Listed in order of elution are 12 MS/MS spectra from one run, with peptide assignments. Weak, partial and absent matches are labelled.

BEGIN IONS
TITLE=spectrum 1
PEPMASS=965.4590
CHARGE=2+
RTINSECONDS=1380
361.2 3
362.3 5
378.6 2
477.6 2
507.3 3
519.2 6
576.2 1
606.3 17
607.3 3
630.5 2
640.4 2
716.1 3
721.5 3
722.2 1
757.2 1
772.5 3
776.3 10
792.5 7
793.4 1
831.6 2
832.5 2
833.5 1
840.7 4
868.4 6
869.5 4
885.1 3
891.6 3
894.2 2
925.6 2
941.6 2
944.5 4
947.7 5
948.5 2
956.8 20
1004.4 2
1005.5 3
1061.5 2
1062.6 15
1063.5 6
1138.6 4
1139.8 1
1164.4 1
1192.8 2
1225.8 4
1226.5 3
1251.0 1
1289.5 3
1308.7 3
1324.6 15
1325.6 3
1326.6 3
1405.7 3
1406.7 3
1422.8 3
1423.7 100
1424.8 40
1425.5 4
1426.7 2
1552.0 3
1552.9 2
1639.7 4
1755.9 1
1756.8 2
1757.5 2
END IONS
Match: YSQKPTYGNVAN(deam)SMNVR [98%]
Calculated mass: 1928.9051 Da; Source protein: Proline betaine:corrinoid methyltransferase (mtpB, P0DX09)
Matched peaks: 361.2 -> b3-H2O, 362.3 -> b3-NH3, 507.3 -> b4, 519.2 -> y4, 606.3 -> y5, 607.3 -> y5 13C, 721.5 -> y6, 776.3 -> y14^2, 792.5 -> y7, 793.4 -> y7 13C, 868.4 -> b7, 869.5 -> b7 13C, 891.6 -> y8, 925.6 -> b8, 956.8 -> precursor-H2O^2, 1005.5 -> y9, 1062.6 -> y10, 1063.5 -> y10 13C, 1138.6 -> b10, 1139.8 -> b10 13C, 1225.8 -> y11, 1308.7 -> y12-H2O, 1324.6 -> b12, 1325.6 -> b12 13C, 1326.6 -> y12, 1405.7 -> y13-H2O, 1423.7 -> y13, 1424.8 -> y13 13C, 1552.0 -> y14, 1552.9 -> y14 13C, 1639.7 -> b15-NH3, 1755.9 -> b16

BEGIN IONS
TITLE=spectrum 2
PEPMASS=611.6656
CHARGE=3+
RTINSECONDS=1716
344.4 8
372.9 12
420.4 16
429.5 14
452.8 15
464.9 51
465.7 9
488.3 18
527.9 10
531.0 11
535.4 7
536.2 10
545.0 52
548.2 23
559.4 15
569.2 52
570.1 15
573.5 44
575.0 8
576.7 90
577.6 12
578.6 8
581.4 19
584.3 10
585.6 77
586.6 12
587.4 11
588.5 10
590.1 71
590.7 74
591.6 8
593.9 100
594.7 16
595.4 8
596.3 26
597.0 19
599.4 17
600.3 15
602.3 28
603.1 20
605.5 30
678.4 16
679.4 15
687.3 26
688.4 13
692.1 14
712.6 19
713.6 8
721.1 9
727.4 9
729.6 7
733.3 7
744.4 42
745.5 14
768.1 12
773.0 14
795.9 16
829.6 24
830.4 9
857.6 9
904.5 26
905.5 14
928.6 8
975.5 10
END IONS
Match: RYPILTIAC(cam)GPTNSIR selected as M+1 [99%]
Calculated mass: 1830.9774 Da
Matched peaks: 344.4 -> y6^2, 372.9 -> b6^2 or y7^2, 429.5 -> b7^2, 452.8 -> y8^2, 464.9 -> b8^2, 488.3 -> y9^2, 545.0 -> y10^2 or b9^2, 573.5 -> b10^2, 590.1 -> y5, 605.5 -> precursor-H2O^3, 687.3 -> y6, 688.4 -> y6 13C, 727.4 -> b6-NH3 or y7-NH3, 729.6 -> b13^2, 744.4 -> y7 or b6, 773.0 -> b14^2, 857.6 -> b7, 904.5 -> y8, 905.5 -> y8 13C, 928.6 -> b8, 975.5 -> y9

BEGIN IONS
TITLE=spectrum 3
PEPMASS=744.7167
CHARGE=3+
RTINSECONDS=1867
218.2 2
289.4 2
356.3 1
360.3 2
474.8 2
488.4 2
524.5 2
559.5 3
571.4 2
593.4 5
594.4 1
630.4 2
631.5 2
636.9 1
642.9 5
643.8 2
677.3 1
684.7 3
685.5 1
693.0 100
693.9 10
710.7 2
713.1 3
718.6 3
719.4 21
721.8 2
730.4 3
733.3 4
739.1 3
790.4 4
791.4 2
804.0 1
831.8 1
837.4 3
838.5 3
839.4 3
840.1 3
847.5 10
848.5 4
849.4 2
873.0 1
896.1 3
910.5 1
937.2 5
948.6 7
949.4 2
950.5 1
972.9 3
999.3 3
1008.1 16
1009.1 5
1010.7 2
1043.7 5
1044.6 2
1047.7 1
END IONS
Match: ELIKN(deam)DVIC(cam)VVTGC(cam)AAQAAAK [80%]
Matched peaks: 559.5 -> y6, 593.4 -> b10^2, 630.4 -> y7, 642.9 -> b11^2, 693.0 -> b12^2, 790.4 -> y8, 791.4 -> y8 13C, 847.5 -> y9, 848.5 -> y9 13C, 937.2 -> b17^2, 948.6 -> y10, 949.4 -> y10 13C, 972.9 -> b18^2, 1008.1 -> b19^2

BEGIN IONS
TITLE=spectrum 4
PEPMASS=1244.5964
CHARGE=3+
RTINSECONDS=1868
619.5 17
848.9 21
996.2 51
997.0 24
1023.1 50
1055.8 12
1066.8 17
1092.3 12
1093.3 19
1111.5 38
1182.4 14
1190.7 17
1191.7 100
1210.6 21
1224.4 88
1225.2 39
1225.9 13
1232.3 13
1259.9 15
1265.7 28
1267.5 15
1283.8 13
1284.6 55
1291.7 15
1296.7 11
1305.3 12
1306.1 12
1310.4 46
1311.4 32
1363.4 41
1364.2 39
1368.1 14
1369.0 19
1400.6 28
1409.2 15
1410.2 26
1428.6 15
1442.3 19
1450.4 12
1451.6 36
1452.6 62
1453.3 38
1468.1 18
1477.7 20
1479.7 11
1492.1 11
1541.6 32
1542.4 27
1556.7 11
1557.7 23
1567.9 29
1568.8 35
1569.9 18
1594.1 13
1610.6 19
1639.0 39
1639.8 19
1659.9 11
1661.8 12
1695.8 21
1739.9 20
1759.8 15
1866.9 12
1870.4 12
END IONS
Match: NVGAIGHEAFDTAPPALEEDKPMESETYILSQNR selected as M+2 [65%]; or NVGAIGHEAFDTAPPALEEDKPMESETYILSQN(deam)R selected as M+1 [15%]; or NVGAIGHEAFDTAPPALEEDKPMESETYILSQ(deam)NR selected as M+1 [5%]
Matched peaks (top candidate): 1111.5 -> b11, 1210.6 -> y10, 1224.4 -> y21^2, 1259.9 -> y22^2, 1265.7 -> b13-H2O, 1283.8 -> b13, 1310.4 -> y23^2, 1369.0 -> b26^2, 1410.2 -> b27-H2O^2, 1477.7 -> b15, 1541.6 -> y27^2, 1557.7 -> b29^2, 1567.9 -> y13, 1568.8 -> y13 13C, 1661.8 -> b17, 1695.8 -> y14

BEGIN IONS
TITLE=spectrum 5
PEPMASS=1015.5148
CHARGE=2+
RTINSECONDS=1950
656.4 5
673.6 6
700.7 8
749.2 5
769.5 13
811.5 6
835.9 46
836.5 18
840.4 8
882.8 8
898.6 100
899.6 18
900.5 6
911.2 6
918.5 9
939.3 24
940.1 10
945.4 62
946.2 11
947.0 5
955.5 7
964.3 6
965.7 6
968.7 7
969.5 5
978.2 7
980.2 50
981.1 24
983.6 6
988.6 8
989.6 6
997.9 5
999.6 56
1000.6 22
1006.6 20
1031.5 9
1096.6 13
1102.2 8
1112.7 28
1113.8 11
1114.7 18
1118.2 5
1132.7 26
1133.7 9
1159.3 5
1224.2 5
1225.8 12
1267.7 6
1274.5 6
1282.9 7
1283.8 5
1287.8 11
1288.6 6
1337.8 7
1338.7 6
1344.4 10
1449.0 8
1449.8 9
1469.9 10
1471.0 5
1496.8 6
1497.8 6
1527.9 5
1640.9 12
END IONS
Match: MSVQDDEILTPQGLINTR [90%]
Calculated mass: 2029.0150 Da; Source protein: DNA-directed RNA polymerase subunit beta (rpoB, A0AAC9W5P9)
Matched peaks: 656.4 -> y6-NH3, 673.6 -> y6, 898.6 -> y8, 899.6 -> y8 13C, 918.5 -> b8, 999.6 -> y9, 1000.6 -> y9 13C, 1006.6 -> precursor-H2O^2, 1031.5 -> b9, 1112.7 -> y10, 1113.8 -> y10 13C, 1114.7 -> b10-H2O, 1132.7 -> b10, 1133.7 -> b10 13C, 1225.8 -> y11, 1337.8 -> y12-NH3, 1338.7 -> y12-NH3 13C, 1469.9 -> y13, 1471.0 -> y13 13C, 1527.9 -> b14, 1640.9 -> b15

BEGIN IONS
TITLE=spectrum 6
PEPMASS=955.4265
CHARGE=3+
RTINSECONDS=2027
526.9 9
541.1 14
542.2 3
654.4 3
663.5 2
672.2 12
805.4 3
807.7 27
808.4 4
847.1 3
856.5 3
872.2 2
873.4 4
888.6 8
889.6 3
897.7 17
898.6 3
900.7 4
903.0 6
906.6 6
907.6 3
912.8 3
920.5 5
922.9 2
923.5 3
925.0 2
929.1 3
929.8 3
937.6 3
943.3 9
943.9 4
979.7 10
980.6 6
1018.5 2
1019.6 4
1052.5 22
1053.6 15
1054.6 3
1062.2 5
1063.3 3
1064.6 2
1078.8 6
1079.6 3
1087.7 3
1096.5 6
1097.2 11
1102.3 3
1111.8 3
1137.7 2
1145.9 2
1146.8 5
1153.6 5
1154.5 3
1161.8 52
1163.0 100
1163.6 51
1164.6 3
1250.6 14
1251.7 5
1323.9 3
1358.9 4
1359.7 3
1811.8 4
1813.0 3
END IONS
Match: EAGESVVSFGTGEPDFTTPEYIC(cam)DGAK selected as M+1 [90%]
Calculated mass: 2862.2542 Da
Matched peaks: 526.9 -> y9^2, 654.4 -> b7-H2O, 663.5 -> y6, 672.2 -> b7, 805.4 -> b16^2, 807.7 -> y14^2, 888.6 -> b9-H2O, 889.6 -> b9-H2O 13C, 897.7 -> b18-H2O^2, 979.7 -> y18^2, 1019.6 -> b20^2, 1052.5 -> y9, 1053.6 -> y9 13C, 1064.6 -> b11, 1096.5 -> y20^2, 1153.6 -> y10, 1154.5 -> y10 13C, 1250.6 -> b13, 1251.7 -> b13 13C, 1811.8 -> b18, 1813.0 -> b18 13C

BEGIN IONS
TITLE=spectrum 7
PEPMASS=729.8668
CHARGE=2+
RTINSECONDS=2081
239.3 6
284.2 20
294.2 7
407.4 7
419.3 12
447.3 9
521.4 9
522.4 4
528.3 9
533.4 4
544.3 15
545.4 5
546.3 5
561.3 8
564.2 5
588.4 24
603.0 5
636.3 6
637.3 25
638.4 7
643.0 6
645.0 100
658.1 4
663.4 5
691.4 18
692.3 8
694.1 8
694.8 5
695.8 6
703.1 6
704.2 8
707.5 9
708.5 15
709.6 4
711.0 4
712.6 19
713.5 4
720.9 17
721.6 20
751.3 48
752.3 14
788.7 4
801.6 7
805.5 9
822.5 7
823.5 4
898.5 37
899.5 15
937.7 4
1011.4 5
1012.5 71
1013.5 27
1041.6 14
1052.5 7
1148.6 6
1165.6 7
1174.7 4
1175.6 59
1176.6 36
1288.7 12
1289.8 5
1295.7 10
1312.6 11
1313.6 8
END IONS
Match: GILYNFNN(deam)DLFK [70%]; or GILYNFN(deam)NDLFK [25%]
Matched peaks (top candidate): 284.2 -> b3, 294.2 -> y2, 407.4 -> y3, 419.3 -> a4, 447.3 -> b4, 533.4 -> a5, 544.3 -> b5-NH3, 545.4 -> b5-NH3 13C, 561.3 -> b5, 588.4 -> y9^2, 637.3 -> y5, 638.4 -> y5 13C, 645.0 -> y10^2, 691.4 -> b6-NH3, 692.3 -> b6-NH3 13C, 708.5 -> b6, 709.6 -> b6 13C, 720.9 -> precursor-H2O^2, 751.3 -> y6, 752.3 -> y6 13C, 805.5 -> b7-NH3, 822.5 -> b7, 823.5 -> b7 13C, 898.5 -> y7, 899.5 -> y7 13C, 1012.5 -> y8, 1013.5 -> y8 13C, 1052.5 -> b9, 1148.6 -> b10-NH3, 1165.6 -> b10, 1175.6 -> y9, 1176.6 -> y9 13C, 1288.7 -> y10, 1289.8 -> y10 13C, 1295.7 -> b11-NH3, 1312.6 -> b11, 1313.6 -> b11 13C

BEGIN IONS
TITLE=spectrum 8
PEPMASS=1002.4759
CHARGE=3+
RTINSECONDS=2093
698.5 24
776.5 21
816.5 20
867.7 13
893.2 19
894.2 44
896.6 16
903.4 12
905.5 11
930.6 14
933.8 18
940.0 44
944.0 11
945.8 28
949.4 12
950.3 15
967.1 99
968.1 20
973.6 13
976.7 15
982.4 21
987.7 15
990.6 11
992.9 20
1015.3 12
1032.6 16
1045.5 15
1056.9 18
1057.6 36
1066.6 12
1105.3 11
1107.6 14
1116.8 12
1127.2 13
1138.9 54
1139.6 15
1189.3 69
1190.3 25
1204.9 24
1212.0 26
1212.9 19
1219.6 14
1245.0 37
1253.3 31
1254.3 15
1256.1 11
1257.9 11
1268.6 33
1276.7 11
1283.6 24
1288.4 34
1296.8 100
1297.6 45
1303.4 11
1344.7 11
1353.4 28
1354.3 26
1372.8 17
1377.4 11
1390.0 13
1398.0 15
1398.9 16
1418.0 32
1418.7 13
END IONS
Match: AVELSQTYDIVYAGVGFHPSDC(cam)VSFDK selected as M+1 [85%]
Calculated mass: 3003.3960 Da
Matched peaks: 698.5 -> y12^2, 776.5 -> y14^2, 967.1 -> b18-H2O^2, 1138.9 -> y20^2, 1189.3 -> y21^2, 1219.6 -> b11, 1253.3 -> y22^2, 1296.8 -> y23^2, 1353.4 -> y24^2, 1418.0 -> y25^2

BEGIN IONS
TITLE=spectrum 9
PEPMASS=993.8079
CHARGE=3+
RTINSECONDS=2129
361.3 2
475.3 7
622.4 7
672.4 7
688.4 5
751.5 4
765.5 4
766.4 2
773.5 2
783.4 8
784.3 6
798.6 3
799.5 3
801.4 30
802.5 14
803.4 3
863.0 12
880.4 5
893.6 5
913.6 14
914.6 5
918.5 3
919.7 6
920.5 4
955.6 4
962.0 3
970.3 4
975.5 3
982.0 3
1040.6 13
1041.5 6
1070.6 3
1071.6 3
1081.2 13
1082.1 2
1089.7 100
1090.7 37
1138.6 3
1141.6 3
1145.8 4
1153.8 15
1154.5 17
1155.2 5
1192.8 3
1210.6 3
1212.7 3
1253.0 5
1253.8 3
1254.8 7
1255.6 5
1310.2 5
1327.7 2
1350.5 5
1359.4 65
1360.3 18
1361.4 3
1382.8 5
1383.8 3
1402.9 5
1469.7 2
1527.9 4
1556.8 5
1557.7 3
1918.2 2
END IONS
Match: ITSQELEPGDAIQSENLLC(cam)EEFNVSR selected as M+1 [55%]; or ITSQELEPGDAIQSEN(deam)LLC(cam)EEFNVSR [40%]
Matched peaks (top candidate): 361.3 -> y3, 475.3 -> y4, 622.4 -> y5, 672.4 -> b6, 751.5 -> y6, 773.5 -> a7, 783.4 -> b7-H2O, 801.4 -> b7, 802.5 -> b7 13C, 863.0 -> y14^2, 880.4 -> y7, 913.6 -> b17^2, 919.7 -> y15^2, 955.6 -> b9, 1040.6 -> y8, 1041.5 -> y8 13C, 1070.6 -> b10, 1071.6 -> b10 13C, 1089.7 -> y19^2, 1141.6 -> b11, 1154.5 -> y20^2, 1210.6 -> y21^2, 1254.8 -> b12, 1255.6 -> b12 13C, 1359.4 -> b24^2, 1402.9 -> b25^2, 1469.7 -> b14

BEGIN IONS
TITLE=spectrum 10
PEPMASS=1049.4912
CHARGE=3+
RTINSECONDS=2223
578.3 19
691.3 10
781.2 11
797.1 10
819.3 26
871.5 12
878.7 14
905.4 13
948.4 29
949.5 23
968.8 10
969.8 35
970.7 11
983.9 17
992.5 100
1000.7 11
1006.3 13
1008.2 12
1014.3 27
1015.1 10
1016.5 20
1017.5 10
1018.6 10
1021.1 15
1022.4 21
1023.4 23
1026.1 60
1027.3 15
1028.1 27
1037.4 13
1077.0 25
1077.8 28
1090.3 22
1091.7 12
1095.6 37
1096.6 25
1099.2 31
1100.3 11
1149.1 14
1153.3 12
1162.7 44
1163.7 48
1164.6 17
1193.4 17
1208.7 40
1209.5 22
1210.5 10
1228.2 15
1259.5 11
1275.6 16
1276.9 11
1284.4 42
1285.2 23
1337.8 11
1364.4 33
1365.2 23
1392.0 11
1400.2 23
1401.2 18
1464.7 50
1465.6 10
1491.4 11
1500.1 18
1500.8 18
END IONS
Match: YDTANYLHIAPEFGN(deam)TELFEQLC(cam)AEAK selected as M+1 [90%]
Calculated mass: 3144.4386 Da
Matched peaks: 578.3 -> y5, 691.3 -> y6, 797.1 -> b14^2 or y14-H2O^2, 819.3 -> y7, 948.4 -> y8, 969.8 -> b17^2, 992.5 -> y17^2, 1026.1 -> b18^2, 1028.1 -> y18^2, 1091.7 -> b9, 1095.6 -> y9, 1096.6 -> y9 13C, 1153.3 -> y20^2, 1162.7 -> b10, 1208.7 -> y10, 1209.5 -> y10 13C, 1228.2 -> b21^2, 1259.5 -> b11, 1284.4 -> b22^2, 1337.8 -> y11, 1364.4 -> b23^2, 1400.2 -> b24^2, 1464.7 -> b25^2, 1500.1 -> b26^2

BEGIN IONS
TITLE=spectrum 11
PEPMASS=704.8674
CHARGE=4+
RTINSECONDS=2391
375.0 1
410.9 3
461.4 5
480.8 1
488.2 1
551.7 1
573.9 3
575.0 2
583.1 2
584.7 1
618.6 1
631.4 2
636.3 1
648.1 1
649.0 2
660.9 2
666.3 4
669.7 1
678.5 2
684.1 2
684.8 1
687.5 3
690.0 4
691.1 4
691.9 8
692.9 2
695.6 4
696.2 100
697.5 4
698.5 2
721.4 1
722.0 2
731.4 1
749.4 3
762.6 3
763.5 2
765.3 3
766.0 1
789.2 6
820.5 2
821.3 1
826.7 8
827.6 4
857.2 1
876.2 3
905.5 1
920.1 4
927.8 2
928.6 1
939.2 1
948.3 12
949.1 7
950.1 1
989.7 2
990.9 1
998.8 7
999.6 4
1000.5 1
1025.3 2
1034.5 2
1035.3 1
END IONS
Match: QTGFAMLATGSVQEVMDLGGVAHLAAIK selected as M+1 [90%]
Calculated mass: 2814.4408 Da; Source protein: Pyruvate:ferredoxin oxidoreductase (nifJ, A0AAC9W427)
Matched peaks: 666.3 -> y20^3, 749.4 -> b7, 762.6 -> y15^2, 826.7 -> y16^2 or b16^2, 876.2 -> y17^2, 948.3 -> y19^2, 998.8 -> y20^2

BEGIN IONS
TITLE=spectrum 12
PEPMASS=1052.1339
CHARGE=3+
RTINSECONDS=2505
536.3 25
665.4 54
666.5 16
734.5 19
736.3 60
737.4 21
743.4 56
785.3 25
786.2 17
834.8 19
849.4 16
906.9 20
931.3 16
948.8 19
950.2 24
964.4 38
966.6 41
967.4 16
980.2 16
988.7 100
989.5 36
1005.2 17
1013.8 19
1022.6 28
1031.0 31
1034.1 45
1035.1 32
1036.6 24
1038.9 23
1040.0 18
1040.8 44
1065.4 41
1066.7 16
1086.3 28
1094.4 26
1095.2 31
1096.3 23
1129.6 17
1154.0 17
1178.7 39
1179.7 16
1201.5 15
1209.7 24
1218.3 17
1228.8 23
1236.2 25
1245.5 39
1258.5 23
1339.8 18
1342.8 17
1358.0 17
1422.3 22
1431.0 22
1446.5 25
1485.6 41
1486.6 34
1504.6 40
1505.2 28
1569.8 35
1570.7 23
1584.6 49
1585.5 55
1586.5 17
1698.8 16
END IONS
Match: QEGYDDEEYENLVNNYLTDLAENQFK selected as M+1 [98%]
Calculated mass: 3152.3734 Da; Source protein: RNA polymerase factor sigma-54 (rpoN, A0AAC9QRD3)
Matched peaks: 536.3 -> y4, 665.4 -> y5, 666.5 -> y5 13C, 736.3 -> y6, 737.4 -> y6 13C, 743.4 -> b12^2, 785.3 -> y13^2, 834.8 -> y14^2, 849.4 -> y7, 906.9 -> b15^2, 948.8 -> y16^2, 964.4 -> y8, 988.7 -> b16^2, 1065.4 -> y9, 1178.7 -> y10, 1179.7 -> y10 13C, 1209.7 -> b20^2, 1236.2 -> b21-H2O^2, 1245.5 -> b21^2, 1258.5 -> b10, 1431.0 -> b24^2, 1485.6 -> b12, 1486.6 -> b12 13C, 1504.6 -> b25^2, 1569.8 -> y13, 1570.7 -> y13 13C, 1584.6 -> b13, 1585.5 -> b13 13C, 1698.8 -> b14

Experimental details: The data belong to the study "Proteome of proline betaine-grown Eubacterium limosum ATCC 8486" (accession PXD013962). The biological source of the sample is Eubacterium limosum. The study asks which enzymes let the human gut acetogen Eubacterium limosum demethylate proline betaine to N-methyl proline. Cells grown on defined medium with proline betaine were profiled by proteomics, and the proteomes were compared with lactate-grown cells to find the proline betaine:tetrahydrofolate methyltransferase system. Sample details: strain: ATCC 8486; material: cells; medium: defined medium with 50 mM proline betaine; treatment: growth substrate proline betaine. The sample was digested using trypsin. Data acquired on Orbitrap Fusion. Fragment tolerance: 0.5 m/z.